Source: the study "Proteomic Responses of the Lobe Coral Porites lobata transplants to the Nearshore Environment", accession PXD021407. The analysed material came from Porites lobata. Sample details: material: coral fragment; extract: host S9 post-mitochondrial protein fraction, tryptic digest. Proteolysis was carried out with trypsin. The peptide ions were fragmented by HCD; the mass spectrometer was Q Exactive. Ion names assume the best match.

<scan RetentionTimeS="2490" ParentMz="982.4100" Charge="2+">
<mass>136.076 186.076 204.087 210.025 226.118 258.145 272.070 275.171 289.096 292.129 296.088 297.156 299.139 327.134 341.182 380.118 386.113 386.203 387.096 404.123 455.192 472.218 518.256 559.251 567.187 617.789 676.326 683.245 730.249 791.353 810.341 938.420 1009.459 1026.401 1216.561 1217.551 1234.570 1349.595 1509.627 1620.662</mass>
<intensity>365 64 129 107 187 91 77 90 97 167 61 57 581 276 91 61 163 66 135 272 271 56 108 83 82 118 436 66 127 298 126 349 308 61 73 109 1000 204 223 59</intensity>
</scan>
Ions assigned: y2 = 275.171, y4 = 518.256, y6 = 676.326, y7 = 791.353, y8 = 938.420, y9 = 1009.459, y11 = 1234.570, y11++ = 617.789, y12 = 1349.595, y13 = 1509.627, b2 = 327.134, b3 = 455.192, b5 = 730.249, b8 = 1026.401, y2-NH3 = 258.145, y3-H2O = 386.203, y11-H2O = 1216.561, y11-NH3 = 1217.551, y14-NH3 = 1620.662, y14-H2O++ = 810.341, a2 = 299.139, int(PQ) = 226.118, int(QC(cam)) = 289.096, int(YQ) = 292.129, int(PQA) = 297.156, int(QC(cam)D) = 404.123, int(PQAFD) = 559.251, int(YQC(cam)D) = 567.187, imm. Y = 136.076
Interpretation: YYQC(cam)DPQAFDGTNEQK
Probability: 99%
Modifications: carbamidomethylation on C4
Mass error: +0.0 ppm
Matched intensity: 86%
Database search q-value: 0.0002
Neutral mass: 1962.805 Da
Residues the ladder does not order: P6-Q7, G11-T12, N13-E14, Q15-K16